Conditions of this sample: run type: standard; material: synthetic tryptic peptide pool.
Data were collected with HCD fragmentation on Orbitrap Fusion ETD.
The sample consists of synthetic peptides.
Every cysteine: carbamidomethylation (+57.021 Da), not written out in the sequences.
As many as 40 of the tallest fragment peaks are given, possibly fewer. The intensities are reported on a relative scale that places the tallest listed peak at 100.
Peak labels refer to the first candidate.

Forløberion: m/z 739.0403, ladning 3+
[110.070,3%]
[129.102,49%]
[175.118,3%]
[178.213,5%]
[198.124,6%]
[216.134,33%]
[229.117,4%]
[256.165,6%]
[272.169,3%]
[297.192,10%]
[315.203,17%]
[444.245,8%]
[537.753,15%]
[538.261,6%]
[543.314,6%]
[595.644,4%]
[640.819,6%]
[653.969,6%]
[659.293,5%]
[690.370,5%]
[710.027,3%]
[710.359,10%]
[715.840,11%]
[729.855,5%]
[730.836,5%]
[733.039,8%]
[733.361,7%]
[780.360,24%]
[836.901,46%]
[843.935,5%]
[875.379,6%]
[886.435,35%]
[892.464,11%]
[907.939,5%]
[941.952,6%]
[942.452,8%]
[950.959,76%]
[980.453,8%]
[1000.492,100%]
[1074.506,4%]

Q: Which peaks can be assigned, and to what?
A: {"175.118": "y(1)", "198.124": "b(2)-H2O", "216.134": "b(2)", "229.117": "internal-VE", "272.169": "y(2)", "297.192": "b(3)-H2O", "315.203": "b(3)", "444.245": "b(4)", "537.753": "y(8)++", "538.261": "y(8)++ M+1", "543.314": "b(5)", "659.293": "y(10)++", "710.027": "y(17)+++", "715.840": "y(11)++", "733.039": "p-H2O+++", "733.361": "p-NH3+++", "780.360": "y(12)++", "836.901": "y(13)++", "886.435": "y(14)++", "941.952": "y(15)-H2O++", "942.452": "y(15)-NH3++", "950.959": "y(15)++", "1000.492": "y(16)++", "1074.506": "y(8)"}

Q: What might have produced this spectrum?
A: SKVEVIELQDVECEERPR [99%]